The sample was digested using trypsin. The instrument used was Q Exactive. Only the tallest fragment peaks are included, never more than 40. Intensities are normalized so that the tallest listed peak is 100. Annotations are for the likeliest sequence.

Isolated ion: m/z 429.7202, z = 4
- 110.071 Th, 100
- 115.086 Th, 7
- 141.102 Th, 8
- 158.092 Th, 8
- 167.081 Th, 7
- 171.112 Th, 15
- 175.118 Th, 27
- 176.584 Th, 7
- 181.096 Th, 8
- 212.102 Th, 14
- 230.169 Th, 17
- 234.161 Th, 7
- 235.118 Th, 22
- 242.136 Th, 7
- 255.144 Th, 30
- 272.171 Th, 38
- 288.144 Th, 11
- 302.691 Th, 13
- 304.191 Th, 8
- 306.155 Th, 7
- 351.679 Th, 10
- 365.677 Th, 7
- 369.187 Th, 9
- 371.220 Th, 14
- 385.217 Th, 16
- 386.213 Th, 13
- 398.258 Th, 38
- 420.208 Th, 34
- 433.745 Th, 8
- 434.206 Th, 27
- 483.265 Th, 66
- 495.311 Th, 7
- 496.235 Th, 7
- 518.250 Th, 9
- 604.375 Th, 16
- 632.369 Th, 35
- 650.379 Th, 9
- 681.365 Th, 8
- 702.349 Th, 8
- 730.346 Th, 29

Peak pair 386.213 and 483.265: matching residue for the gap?
Observed difference: 97.052. Matching residue: proline (P). Residue mass: 97.053.

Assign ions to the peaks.
y1 175.118
y2 272.171
y3 386.213
y4 483.265
y4^2 242.136
y6 681.365
b2 496.235
b4 730.346
b4^2 365.677
b5^2 434.206
b7^2 518.250
y1-17 158.092
y2-17 255.144
y3-17 369.187
b2-98 398.258
b3-98 495.311
b4-98 632.369
b5-98^2 385.217
b6-98^2 433.745
a4 702.349
internal PN 212.102
internal PH 235.118
internal HPA 306.155
H immonium 110.071
whole tag 230.169

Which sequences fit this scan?
[TMT6plex]-VS[Phospho]PHHPAPTPNPR
Assignment confidence: 99%

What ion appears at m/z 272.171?
mz=272.171; ion=y2; description=the last 2 residues (PR), charge 1+